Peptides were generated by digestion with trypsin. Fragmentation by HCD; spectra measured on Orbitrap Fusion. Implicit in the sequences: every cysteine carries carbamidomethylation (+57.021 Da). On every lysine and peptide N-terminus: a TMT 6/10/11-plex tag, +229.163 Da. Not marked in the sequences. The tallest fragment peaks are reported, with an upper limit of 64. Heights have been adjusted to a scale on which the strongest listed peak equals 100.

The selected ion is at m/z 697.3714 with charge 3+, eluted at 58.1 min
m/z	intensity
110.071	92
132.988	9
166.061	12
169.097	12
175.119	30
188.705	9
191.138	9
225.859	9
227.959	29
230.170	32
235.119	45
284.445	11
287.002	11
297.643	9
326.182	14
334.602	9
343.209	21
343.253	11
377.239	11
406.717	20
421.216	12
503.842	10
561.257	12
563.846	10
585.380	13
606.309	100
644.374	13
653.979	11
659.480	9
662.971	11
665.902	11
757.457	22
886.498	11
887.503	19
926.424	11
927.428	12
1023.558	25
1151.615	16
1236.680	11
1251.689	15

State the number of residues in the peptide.
The peptide has 16 residues.

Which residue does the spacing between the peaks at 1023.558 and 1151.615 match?
The observed gap, 128.057, agrees with the residue mass of glutamine (Q), 128.059.

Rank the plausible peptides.
FNDPHVQHELTSIPAR
Assignment confidence: confident

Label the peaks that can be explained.
- H immonium, 110.071
- int. PA, 169.097
- y1, 175.119
- whole tag, 230.170
- int. PH, 235.119
- y3-NH3, 326.182
- y3, 343.209
- b1, 377.239
- b3, 606.309
- y6, 644.374
- y7, 757.457
- y8, 886.498
- y9, 1023.558
- y10, 1151.615